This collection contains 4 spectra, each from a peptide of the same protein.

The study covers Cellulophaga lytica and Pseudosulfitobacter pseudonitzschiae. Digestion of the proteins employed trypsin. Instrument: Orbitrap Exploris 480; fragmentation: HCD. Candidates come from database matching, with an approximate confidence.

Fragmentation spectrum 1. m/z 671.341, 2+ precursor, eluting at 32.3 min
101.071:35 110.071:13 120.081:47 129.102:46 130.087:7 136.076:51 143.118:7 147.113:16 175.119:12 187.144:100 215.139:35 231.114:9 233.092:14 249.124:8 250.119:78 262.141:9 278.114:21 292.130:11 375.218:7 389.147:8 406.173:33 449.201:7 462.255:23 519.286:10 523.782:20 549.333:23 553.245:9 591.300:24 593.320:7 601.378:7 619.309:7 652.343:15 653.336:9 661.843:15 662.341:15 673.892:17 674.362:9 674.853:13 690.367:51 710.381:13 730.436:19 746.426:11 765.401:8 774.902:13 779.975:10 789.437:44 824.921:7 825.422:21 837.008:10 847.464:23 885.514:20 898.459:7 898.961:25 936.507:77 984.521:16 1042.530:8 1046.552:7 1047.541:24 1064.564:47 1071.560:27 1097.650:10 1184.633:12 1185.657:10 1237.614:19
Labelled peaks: 147.11 y1; 262.14 y2; 462.26 y4; 591.30 y5; 690.37 y6; 789.44 y7; 936.51 y8; 1064.56 y9; 278.11 b2; 406.17 b3; 553.25 b4; 129.10 y1-H2O; 130.09 y1-NH3; 1046.55 y9-H2O; 1047.54 y9-NH3; 523.78 y9-H2O 2+; 389.15 b3-NH3; 250.12 a2; 662.34 prec-H2O 2+; 292.13 YQ internal; 101.07 imm Q; 120.08 imm F; 136.08 imm Y
Suggested sequence: NYQFVVESLDK
Probability: 99%

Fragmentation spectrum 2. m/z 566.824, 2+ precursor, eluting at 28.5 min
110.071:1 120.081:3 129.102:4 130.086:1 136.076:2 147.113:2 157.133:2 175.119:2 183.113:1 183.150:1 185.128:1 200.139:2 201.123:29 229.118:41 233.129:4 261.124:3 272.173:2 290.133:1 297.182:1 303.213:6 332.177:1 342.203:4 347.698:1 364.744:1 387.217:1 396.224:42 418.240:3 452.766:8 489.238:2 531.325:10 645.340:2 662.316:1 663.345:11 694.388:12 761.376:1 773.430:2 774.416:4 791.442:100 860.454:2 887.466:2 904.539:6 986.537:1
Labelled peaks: 147.11 y1; 303.21 y2; 418.24 y3; 531.33 y4; 694.39 y5; 347.70 y5 2+; 791.44 y6; 396.22 y6 2+; 452.77 y7 2+; 229.12 b2; 342.20 b3; 986.54 b8; 129.10 y1-H2O; 130.09 y1-NH3; 773.43 y6-H2O; 774.42 y6-NH3; 387.22 y6-H2O 2+; 201.12 a2; 233.13 PY-CO internal; 261.12 PY internal; 489.24 PYID internal; 645.34 PYIDR internal; 136.08 imm Y
Suggested sequence: DLLPYIDRK
Probability: 99%

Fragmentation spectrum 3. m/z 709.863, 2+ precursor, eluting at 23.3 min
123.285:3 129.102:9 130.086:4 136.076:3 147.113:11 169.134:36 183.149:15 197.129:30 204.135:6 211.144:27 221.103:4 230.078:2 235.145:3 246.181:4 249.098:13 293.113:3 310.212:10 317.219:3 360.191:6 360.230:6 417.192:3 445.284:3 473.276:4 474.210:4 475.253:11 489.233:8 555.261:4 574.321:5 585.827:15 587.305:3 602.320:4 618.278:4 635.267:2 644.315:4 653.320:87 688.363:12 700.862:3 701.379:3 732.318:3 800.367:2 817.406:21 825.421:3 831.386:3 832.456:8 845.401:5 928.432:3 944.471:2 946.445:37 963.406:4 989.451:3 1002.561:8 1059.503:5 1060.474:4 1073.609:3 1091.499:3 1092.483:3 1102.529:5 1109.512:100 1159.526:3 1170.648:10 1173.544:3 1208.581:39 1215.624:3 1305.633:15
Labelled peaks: 147.11 y1; 246.18 y2; 475.25 y4; 574.32 y5; 688.36 y6; 817.41 y7; 946.45 y8; 1109.51 y9; 555.26 y9 2+; 1208.58 y10; 1305.63 y11; 653.32 y11 2+; 211.14 b2; 310.21 b3; 473.28 b4; 602.32 b5; 845.40 b7; 944.47 b8; 1059.50 b9; 1173.54 b10; 129.10 y1-H2O; 130.09 y1-NH3; 928.43 y8-H2O; 1091.50 y9-H2O; 1092.48 y9-NH3; 644.32 y11-H2O 2+; 183.15 a2; 445.28 a4; 700.86 prec-H2O 2+; 169.13 PV-CO internal; 197.13 PV internal; 230.08 DN internal; 293.11 YE internal; 360.19 PVY internal; 489.23 PVYE internal; 618.28 PVYEE internal; 732.32 PVYEEN internal; 136.08 imm Y
Suggested sequence: IPVYEENVDNVK
Probability: 99%

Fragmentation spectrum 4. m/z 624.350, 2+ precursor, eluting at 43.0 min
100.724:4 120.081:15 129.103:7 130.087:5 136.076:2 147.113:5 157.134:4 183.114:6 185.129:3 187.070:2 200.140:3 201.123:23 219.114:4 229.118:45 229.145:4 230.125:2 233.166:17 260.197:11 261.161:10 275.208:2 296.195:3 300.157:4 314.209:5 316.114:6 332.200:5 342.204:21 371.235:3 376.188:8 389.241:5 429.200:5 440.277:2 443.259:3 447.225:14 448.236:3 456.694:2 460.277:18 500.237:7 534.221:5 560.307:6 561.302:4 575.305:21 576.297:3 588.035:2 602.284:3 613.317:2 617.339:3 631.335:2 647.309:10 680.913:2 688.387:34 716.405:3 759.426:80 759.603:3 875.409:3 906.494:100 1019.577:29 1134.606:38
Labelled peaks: 147.11 y1; 260.20 y2; 389.24 y3; 460.28 y4; 575.31 y5; 688.39 y6; 759.43 y7; 906.49 y8; 1019.58 y9; 1134.61 y10; 229.12 b2; 342.20 b3; 560.31 b5; 129.10 y1-H2O; 130.09 y1-NH3; 201.12 a2; 314.21 a3; 157.13 AL-CO internal; 185.13 AL internal; 187.07 DA internal; 219.11 FA internal; 233.17 IF-CO internal; 261.16 IF internal; 300.16 ALD internal; 316.11 DAE internal; 332.20 IFA internal; 376.19 DIF internal; 429.20 LDAE internal; 447.23 DIFA internal; 120.08 imm F; 230.13 b2 13C
Suggested sequence: IDIFALDAELK
Probability: 99%

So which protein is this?
Gliding motility-associated protein GldE (Celly_1025, F0RE92, Cellulophaga lytica).

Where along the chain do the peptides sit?
IDIFALDAELK (231-241), IPVYEENVDNVK (257-268), DLLPYIDRK (275-283), NYQFVVESLDK (419-429).

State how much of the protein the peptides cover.
The coverage comes to 43 of 443 residues, or 10%.